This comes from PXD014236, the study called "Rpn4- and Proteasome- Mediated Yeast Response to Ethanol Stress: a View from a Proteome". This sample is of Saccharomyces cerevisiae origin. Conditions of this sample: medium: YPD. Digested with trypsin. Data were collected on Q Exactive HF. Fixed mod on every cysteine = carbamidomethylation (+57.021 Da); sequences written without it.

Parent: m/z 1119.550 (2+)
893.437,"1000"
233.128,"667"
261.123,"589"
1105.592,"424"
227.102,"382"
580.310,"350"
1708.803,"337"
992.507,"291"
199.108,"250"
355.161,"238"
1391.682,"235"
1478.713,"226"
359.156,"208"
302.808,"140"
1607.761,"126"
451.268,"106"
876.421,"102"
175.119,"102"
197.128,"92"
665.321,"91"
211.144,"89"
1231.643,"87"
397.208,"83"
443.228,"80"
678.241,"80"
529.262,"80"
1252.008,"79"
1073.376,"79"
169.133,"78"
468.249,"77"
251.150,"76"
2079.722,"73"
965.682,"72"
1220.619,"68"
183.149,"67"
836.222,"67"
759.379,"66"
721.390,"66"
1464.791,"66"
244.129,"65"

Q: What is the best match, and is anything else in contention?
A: GIPYVTESGNDIVPTDELYR
Estimated confidence: 0.99

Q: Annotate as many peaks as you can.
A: 893.437 (y7), 233.128 (int PY-CO), 261.123 (int PY), 1105.592 (y9), 580.310 (y4), 1708.803 (y15), 992.507 (y8), 199.108 (int PT), 1391.682 (y12), 1478.713 (y13), 1607.761 (y14), 451.268 (y3), 175.119 (y1), 197.128 (int VP), 211.144 (int IP), 169.133 (int VP-CO), 1220.619 (y10), 183.149 (int IP-CO)

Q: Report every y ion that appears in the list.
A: y1, y3, y4, y7, y8, y9, y10, y12, y13, y14 and y15.